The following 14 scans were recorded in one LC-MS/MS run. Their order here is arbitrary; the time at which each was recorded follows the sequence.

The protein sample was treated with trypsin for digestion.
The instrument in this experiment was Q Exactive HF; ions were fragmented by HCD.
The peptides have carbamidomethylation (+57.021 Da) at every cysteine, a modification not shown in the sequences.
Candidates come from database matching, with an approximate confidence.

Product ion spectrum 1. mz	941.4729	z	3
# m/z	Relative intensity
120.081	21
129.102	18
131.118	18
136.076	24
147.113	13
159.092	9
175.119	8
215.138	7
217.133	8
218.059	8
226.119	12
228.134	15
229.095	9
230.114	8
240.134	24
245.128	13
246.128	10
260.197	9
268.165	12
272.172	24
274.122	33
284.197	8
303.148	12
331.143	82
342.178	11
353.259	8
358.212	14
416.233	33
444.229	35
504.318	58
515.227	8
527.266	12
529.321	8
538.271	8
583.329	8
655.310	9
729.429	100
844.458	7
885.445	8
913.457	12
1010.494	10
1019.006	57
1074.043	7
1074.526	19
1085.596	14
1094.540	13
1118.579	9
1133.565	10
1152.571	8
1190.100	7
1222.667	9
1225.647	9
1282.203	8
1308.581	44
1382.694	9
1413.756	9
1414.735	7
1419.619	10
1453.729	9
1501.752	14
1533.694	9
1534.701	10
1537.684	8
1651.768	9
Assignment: LCGILTQPNGPFAACHGALDPQPFLK
Confidence in the match: secure, 99%
Competing matches: none found
Assignments: y1 at 147.113, y2 at 260.197, y4 at 504.318, y6 at 729.429, y7 at 844.458, y10 at 1085.596, y11 at 1222.667, y12 at 1382.694, y13 at 1453.729, y17 2+ at 913.457, y19 2+ at 1019.006, y21 2+ at 1133.565, y22 2+ at 1190.100, b2 at 274.122, b3 at 331.143, b4 at 444.229, y1-H2O at 129.102, y19-NH3 2+ at 1010.494, y20-NH3 2+ at 1074.526, a2 at 246.128, a3 at 303.148, a4 at 416.233, int. LT at 215.138, int. PF-CO at 217.133, int. CG at 218.059, int. QP at 226.119, int. TQ at 230.114, int. PF at 245.128, int. GIL at 284.197, int. PFL at 358.212, Imm-F at 120.081
RT (min): 43.8

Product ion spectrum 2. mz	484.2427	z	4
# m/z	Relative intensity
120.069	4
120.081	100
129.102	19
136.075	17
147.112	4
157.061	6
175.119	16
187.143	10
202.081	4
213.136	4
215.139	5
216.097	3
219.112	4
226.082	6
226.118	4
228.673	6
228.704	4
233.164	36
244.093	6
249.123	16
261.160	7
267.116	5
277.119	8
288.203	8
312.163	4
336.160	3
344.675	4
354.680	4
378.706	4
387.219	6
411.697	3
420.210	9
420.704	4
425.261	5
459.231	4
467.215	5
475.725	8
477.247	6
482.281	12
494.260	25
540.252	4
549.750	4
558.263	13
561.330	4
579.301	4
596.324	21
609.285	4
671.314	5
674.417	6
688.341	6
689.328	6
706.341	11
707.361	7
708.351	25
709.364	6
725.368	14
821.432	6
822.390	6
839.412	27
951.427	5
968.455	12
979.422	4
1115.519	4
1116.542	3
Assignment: SNKFQTLFENENGHIR
Confidence in the match: secure, 99%
Competing matches: none found
Assignments: y1 at 175.119, y2 at 288.203, y3 at 425.261, y3 2+ at 213.136, y4 at 482.281, y5 at 596.324, y6 at 725.368, y7 at 839.412, y7 2+ at 420.210, y8 at 968.455, y9 at 1115.519, y9 2+ at 558.263, b2 at 202.081, b4 at 477.247, b6 at 706.341, y5-NH3 at 579.301, y6-H2O at 707.361, y6-NH3 at 708.351, y6-NH3 2+ at 354.680, y7-NH3 at 822.390, y7-NH3 2+ at 411.697, y8-NH3 at 951.427, y8-H2O 2+ at 475.725, y9-NH3 2+ at 549.750, b3-H2O at 312.163, b4-H2O at 459.231, b6-H2O at 688.341, b6-NH3 at 689.328, b6-H2O 2+ at 344.675, int. TL-CO at 187.143, int. TL at 215.139, int. EN-CO at 216.097, int. EN-H2O at 226.082, int. LF-CO at 233.164, int. EN at 244.093, int. FE-CO at 249.123, int. LF at 261.160, int. FE at 277.119, Imm-F at 120.081
RT (min): 32.8

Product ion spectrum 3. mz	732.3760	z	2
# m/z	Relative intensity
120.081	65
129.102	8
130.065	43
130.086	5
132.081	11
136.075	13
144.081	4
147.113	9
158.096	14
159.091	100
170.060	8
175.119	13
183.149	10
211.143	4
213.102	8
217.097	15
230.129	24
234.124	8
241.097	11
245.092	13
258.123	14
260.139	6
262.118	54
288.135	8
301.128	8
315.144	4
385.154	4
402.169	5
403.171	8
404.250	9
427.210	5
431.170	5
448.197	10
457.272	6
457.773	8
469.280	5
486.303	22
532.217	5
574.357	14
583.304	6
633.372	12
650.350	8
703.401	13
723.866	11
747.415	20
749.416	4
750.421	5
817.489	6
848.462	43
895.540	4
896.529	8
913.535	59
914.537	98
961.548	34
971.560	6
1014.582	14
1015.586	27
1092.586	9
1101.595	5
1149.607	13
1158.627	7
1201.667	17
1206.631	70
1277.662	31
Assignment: WAGGMLTNFPTIR
Confidence in the match: secure, 99%
Competing matches: none found
Assignments: y1 at 175.119, y4 at 486.303, y5 at 633.372, y6 at 747.415, y7 at 848.462, y8 at 961.548, y9 at 1092.586, y10 at 1149.607, y11 at 1206.631, y12 at 1277.662, b2 at 258.123, b3 at 315.144, y4-NH3 at 469.280, a2 at 230.129, prec-NH3 2+ at 723.866, int. NF-CO at 234.124, int. NF at 262.118, Imm-F at 120.081, Imm-W at 159.091
RT (min): 44.3

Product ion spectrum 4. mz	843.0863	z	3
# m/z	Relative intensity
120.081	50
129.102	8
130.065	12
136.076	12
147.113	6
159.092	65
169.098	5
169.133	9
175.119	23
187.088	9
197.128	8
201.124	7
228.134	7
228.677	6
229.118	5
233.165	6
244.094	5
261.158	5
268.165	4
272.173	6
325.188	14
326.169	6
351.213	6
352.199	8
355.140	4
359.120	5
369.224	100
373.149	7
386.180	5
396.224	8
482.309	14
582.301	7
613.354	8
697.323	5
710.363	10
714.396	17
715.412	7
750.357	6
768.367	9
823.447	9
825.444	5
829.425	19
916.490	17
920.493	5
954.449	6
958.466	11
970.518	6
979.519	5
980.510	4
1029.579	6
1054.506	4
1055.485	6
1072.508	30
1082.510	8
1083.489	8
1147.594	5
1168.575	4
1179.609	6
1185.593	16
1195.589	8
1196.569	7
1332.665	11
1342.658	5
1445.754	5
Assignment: EGWPVQAWQLFINEDTMIPPR
Confidence in the match: secure, 99%
Competing matches: none found
Assignments: y1 at 175.119, y2 at 272.173, y3 at 369.224, y4 at 482.309, y5 at 613.354, y6 at 714.396, y7 at 829.425, y8 at 958.466, y9 at 1072.508, y10 at 1185.593, y11 at 1332.665, y12 at 1445.754, b3 at 373.149, b7 at 768.367, b8 at 954.449, b9 at 1082.510, b10 at 1195.589, b11 at 1342.658, y3-H2O at 351.213, y3-NH3 at 352.199, y9-H2O at 1054.506, y9-NH3 at 1055.485, y10-NH3 at 1168.575, b3-H2O at 355.140, b7-H2O at 750.357, int. PV-CO at 169.133, int. PV at 197.128, int. VQ at 228.134, int. LF-CO at 233.165, int. NE at 244.094, int. LF at 261.158, int. PVQ at 325.188, int. NED at 359.120, int. QAW at 386.180, int. PVQA at 396.224, int. PVQAW at 582.301, int. PVQAWQ at 710.363, Imm-F at 120.081, Imm-W at 159.092
RT (min): 49.3

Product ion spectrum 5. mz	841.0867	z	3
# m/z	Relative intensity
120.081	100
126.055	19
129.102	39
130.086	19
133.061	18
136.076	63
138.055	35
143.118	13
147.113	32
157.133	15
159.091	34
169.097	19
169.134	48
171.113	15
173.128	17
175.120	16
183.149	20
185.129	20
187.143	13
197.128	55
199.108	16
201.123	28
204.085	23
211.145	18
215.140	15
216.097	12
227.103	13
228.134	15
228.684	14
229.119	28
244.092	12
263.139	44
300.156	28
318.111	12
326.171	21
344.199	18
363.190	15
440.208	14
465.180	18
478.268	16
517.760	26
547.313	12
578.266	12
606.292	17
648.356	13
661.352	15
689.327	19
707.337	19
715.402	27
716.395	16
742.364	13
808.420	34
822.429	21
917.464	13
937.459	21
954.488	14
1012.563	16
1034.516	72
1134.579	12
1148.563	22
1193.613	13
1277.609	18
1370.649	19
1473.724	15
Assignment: LDIPVFFDTPVENPEFNALSEK
Confidence in the match: secure, 99%
Competing matches: none found
Assignments: y1 at 147.113, y3 at 363.190, y5 at 547.313, y6 at 661.352, y7 at 808.420, y8 at 937.459, y9 at 1034.516, y9 2+ at 517.760, y10 at 1148.563, y11 at 1277.609, y13 at 1473.724, b2 at 229.119, y1-H2O at 129.102, y1-NH3 at 130.086, a2 at 201.123, int. DIP at 326.171, int. PVF at 344.199, int. PVFFD at 606.292, int. PVFFDT at 707.337, Imm-F at 120.081
RT (min): 48.1

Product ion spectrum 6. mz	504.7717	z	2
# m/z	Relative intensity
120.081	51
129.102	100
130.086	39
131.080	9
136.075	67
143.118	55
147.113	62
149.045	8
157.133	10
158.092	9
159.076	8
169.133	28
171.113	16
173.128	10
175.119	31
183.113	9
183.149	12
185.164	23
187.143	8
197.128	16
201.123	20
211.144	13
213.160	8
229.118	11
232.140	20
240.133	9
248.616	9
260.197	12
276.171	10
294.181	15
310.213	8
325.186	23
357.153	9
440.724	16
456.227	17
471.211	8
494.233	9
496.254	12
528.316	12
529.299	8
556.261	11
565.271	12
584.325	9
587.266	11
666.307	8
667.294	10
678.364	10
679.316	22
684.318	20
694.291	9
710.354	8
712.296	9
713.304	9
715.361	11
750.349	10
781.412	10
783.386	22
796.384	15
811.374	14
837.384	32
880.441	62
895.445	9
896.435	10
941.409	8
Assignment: KPVQMMFK
Confidence in the match: secure, 99%
Competing matches: none found
Assignments: y1 at 147.113, y2 at 294.181, y4 at 556.261, y5 at 684.318, y6 at 783.386, y7 at 880.441, y7 2+ at 440.724, b5 at 584.325, b6 at 715.361, y1-H2O at 129.102, y1-NH3 at 130.086, y2-H2O at 276.171, y5-NH3 at 667.294, prec-NH3 2+ at 496.254, int. PVQ at 325.186, int. PVQM at 456.227, int. PVQMM at 587.266, Imm-F at 120.081
RT (min): 25.6

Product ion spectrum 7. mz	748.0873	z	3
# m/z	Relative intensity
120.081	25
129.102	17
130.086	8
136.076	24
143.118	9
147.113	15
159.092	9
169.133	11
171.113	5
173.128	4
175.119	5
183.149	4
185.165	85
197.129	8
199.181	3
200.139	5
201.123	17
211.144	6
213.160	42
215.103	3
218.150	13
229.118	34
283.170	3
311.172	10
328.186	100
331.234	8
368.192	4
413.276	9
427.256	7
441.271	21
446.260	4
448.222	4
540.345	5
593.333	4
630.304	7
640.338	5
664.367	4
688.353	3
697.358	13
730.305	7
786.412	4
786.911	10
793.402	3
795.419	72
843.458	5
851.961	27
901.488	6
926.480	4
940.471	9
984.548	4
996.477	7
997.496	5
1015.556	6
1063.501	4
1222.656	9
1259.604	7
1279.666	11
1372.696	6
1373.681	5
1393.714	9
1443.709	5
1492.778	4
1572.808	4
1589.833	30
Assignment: LVDLVIPVNGPGKFEAFDLAK
Confidence in the match: secure, 99%
Competing matches: none found
Assignments: y1 at 147.113, y2 at 218.150, y3 at 331.234, y4 at 446.260, y5 at 593.333, y6 at 664.367, y7 at 793.402, y8 at 940.471, y11 at 1222.656, y12 at 1279.666, y12 2+ at 640.338, y13 at 1393.714, y13 2+ at 697.358, y14 at 1492.778, y15 at 1589.833, y15 2+ at 795.419, y16 2+ at 851.961, y17 2+ at 901.488, y19 2+ at 1015.556, b2 at 213.160, b3 at 328.186, b4 at 441.271, y1-H2O at 129.102, y1-NH3 at 130.086, y2-H2O at 200.139, y2-NH3 at 201.123, y13-H2O 2+ at 688.353, y15-NH3 at 1572.808, y15-H2O 2+ at 786.412, y15-NH3 2+ at 786.911, a2 at 185.165, a4 at 413.276, int. PV-CO at 169.133, int. IP-CO at 183.149, int. PV at 197.129, int. IP at 211.144, int. VD at 215.103, int. DL at 229.118, int. PVN at 311.172, int. PVNG at 368.192, int. VDLV at 427.256, Imm-F at 120.081
RT (min): 45.7

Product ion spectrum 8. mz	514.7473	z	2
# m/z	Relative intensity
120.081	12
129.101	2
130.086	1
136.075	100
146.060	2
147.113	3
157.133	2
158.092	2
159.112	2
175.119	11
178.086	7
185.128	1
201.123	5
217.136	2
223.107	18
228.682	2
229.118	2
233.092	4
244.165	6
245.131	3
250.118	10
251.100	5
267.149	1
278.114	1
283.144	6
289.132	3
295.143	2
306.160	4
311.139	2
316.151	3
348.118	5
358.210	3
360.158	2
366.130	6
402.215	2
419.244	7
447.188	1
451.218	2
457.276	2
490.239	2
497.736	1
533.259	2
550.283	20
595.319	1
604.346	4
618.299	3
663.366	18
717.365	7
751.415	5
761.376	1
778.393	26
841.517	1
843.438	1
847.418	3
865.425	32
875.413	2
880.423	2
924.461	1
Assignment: YSDIMLMR
Confidence in the match: secure, 99%
Competing matches: none found
Assignments: y1 at 175.119, y2 at 306.160, y3 at 419.244, y4 at 550.283, y5 at 663.366, y6 at 778.393, y7 at 865.425, b2 at 251.100, b3 at 366.130, y1-NH3 at 158.092, y2-NH3 at 289.132, y3-NH3 at 402.215, y4-NH3 at 533.259, y7-H2O at 847.418, b2-H2O at 233.092, b3-H2O at 348.118, a2 at 223.107, int. DI-CO at 201.123, int. IM-CO at 217.136, int. DI at 229.118, int. IM at 245.131, int. SDI at 316.151, int. DIM at 360.158, int. SDIM at 447.188, Imm-Y at 136.075
RT (min): 35.9

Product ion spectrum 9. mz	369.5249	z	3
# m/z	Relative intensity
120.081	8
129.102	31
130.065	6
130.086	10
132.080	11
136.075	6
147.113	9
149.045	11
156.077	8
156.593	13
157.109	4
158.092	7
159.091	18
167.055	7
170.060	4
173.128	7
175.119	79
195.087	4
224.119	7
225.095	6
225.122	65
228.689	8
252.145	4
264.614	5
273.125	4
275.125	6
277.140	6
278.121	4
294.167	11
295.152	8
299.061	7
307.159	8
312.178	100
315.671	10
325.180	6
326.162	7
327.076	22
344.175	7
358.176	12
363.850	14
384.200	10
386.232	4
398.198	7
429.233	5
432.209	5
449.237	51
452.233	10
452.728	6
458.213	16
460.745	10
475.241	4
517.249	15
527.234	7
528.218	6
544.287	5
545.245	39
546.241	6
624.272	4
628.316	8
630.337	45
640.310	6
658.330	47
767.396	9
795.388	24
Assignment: WRDSLHHR
Confidence in the match: secure, 99%
Competing matches: none found
Assignments: y1 at 175.119, y2 at 312.178, y2 2+ at 156.593, y3 at 449.237, y3 2+ at 225.122, y5 2+ at 325.180, y7 2+ at 460.745, b3 at 458.213, b4 at 545.245, b4 2+ at 273.125, b5 at 658.330, b6 at 795.388, b6 2+ at 398.198, y1-H2O at 157.109, y1-NH3 at 158.092, y2-H2O at 294.167, y2-NH3 at 295.152, y3-NH3 at 432.209, y7-NH3 2+ at 452.233, b2-NH3 at 326.162, b4-H2O at 527.234, b4-NH3 at 528.218, b4-NH3 2+ at 264.614, a4 at 517.249, a5 at 630.337, a6 at 767.396, prec-NH3 3+ at 363.850, int. HH at 275.125, int. SLHH at 475.241, Imm-W at 159.091
RT (min): 11.5

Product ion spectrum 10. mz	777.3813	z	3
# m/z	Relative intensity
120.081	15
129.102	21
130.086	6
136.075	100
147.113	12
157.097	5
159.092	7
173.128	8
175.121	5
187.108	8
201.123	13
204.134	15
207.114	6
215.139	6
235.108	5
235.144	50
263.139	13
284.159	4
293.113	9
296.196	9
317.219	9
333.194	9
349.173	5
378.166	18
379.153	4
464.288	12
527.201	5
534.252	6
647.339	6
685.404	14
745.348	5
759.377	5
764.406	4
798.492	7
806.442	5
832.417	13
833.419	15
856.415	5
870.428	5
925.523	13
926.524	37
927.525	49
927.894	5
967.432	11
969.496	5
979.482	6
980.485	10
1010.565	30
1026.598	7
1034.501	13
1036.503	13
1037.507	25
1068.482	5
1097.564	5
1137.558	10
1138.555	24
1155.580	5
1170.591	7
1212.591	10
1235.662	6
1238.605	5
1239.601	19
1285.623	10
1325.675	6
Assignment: YVDVNGDNKIDQYDQVFLGK
Confidence in the match: secure, 99%
Competing matches: none found
Assignments: y1 at 147.113, y2 at 204.134, y3 at 317.219, y4 at 464.288, y7 at 806.442, y8 at 969.496, y9 at 1097.564, y10 at 1212.591, y11 at 1325.675, y15 2+ at 870.428, y18 2+ at 1034.501, b2 at 263.139, b3 at 378.166, y1-H2O at 129.102, y1-NH3 at 130.086, y2-NH3 at 187.108, a2 at 235.144, Imm-F at 120.081, Imm-Y at 136.075
RT (min): 38.5

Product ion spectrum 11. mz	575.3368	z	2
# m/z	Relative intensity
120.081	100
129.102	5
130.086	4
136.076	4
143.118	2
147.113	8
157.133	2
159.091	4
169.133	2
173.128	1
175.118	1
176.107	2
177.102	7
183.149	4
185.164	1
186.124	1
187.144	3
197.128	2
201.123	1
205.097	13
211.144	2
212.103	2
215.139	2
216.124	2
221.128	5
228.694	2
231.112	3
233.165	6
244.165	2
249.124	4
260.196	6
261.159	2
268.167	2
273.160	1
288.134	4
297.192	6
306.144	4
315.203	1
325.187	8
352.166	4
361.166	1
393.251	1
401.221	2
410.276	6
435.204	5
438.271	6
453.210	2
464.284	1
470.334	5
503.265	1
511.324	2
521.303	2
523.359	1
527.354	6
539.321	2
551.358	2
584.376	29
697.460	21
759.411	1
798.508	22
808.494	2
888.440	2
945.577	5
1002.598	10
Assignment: FGFTLGGPIIK
Confidence in the match: secure, 99%
Competing matches: none found
Assignments: y1 at 147.113, y2 at 260.196, y4 at 470.334, y5 at 527.354, y6 at 584.376, y7 at 697.460, y8 at 798.508, y9 at 945.577, y10 at 1002.598, b2 at 205.097, b3 at 352.166, b4 at 453.210, y1-H2O at 129.102, y1-NH3 at 130.086, y9-H2O 2+ at 464.284, b4-H2O at 435.204, a2 at 177.102, int. PI-CO at 183.149, int. TL-CO at 187.144, int. TL-H2O at 197.128, int. PI at 211.144, int. GGP at 212.103, int. TL at 215.139, int. FT-CO at 221.128, int. FT-H2O at 231.112, int. FT at 249.124, int. GPI at 268.167, int. GFT-H2O at 288.134, int. GFT at 306.144, int. LGGP at 325.187, Imm-F at 120.081
RT (min): 44.5

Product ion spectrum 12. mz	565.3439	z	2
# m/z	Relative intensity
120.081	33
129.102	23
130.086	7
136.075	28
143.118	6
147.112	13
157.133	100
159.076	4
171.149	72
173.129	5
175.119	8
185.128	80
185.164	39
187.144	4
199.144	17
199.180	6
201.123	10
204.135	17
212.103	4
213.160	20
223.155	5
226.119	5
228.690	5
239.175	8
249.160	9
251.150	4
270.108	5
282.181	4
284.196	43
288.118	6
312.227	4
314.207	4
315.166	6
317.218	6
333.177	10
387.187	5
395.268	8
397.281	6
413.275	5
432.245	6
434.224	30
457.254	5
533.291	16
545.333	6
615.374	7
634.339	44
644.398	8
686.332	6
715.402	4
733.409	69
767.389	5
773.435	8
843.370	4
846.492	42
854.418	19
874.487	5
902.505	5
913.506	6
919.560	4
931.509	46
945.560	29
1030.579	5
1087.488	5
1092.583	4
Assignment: AIVIVTVTEGK
Confidence in the match: secure, 99%
Competing matches: none found
Assignments: y1 at 147.112, y2 at 204.135, y3 at 333.177, y4 at 434.224, y5 at 533.291, y6 at 634.339, y7 at 733.409, y8 at 846.492, y9 at 945.560, b2 at 185.128, b3 at 284.196, b4 at 397.281, y1-H2O at 129.102, y1-NH3 at 130.086, y3-H2O at 315.166, y7-H2O at 715.402, a2 at 157.133, int. VT-CO at 173.129, int. IV-CO at 185.164, int. VT at 201.123, int. IV at 213.160, int. TEG-H2O at 270.108, int. TEG at 288.118, int. VIV at 312.227, int. IVT at 314.207, int. VTEG at 387.187, int. VIVT at 413.275
RT (min): 34.6

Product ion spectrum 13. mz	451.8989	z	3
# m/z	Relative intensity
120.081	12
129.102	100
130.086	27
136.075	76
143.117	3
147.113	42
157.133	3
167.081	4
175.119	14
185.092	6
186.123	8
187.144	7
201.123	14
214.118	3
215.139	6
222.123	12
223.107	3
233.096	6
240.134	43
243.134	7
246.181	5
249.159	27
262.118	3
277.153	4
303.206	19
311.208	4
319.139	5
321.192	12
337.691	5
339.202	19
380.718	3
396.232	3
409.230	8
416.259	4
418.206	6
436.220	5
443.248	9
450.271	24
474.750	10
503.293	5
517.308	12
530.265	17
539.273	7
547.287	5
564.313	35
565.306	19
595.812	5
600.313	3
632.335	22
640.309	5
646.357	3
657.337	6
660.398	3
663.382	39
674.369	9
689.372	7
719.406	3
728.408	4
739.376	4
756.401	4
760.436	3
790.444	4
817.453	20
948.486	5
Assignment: YLEMGKDTLQR
Confidence in the match: secure, 99%
Competing matches: none found
Assignments: y1 at 175.119, y3 at 416.259, y4 at 517.308, y5 at 632.335, y6 at 760.436, y6 2+ at 380.718, y7 at 817.453, y7 2+ at 409.230, y8 at 948.486, y8 2+ at 474.750, y9 2+ at 539.273, y10 2+ at 595.812, b2 at 277.153, y9-H2O 2+ at 530.265, a2 at 249.159, Imm-Y at 136.075
RT (min): 26.6

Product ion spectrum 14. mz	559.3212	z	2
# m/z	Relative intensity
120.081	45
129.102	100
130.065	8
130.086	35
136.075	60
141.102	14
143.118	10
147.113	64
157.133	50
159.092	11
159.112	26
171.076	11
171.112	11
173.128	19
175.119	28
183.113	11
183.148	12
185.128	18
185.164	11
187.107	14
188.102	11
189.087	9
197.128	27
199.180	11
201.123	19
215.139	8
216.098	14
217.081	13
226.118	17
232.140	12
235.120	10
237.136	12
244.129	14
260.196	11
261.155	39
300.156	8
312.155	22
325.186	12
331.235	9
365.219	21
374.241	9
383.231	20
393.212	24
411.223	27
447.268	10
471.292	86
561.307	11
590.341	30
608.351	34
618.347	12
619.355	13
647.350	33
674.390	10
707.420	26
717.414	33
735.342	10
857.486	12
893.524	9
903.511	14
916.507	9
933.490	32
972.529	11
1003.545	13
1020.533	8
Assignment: (-17.03)-QLSVVHPINK
Confidence in the match: secure, 99%
Competing matches: none found
Assignments: y1 at 147.113, y2 at 261.155, y3 at 374.241, y4 at 471.292, y5 at 608.351, y6 at 707.420, y8 at 893.524, y8 2+ at 447.268, b3 at 312.155, b4 at 411.223, b6 at 647.350, b8 at 857.486, y1-H2O at 129.102, y1-NH3 at 130.086, y2-NH3 at 244.129, b4-H2O at 393.212, a2 at 197.128, a4 at 383.231, a6 at 619.355, int. PIN at 325.186
RT (min): 32.2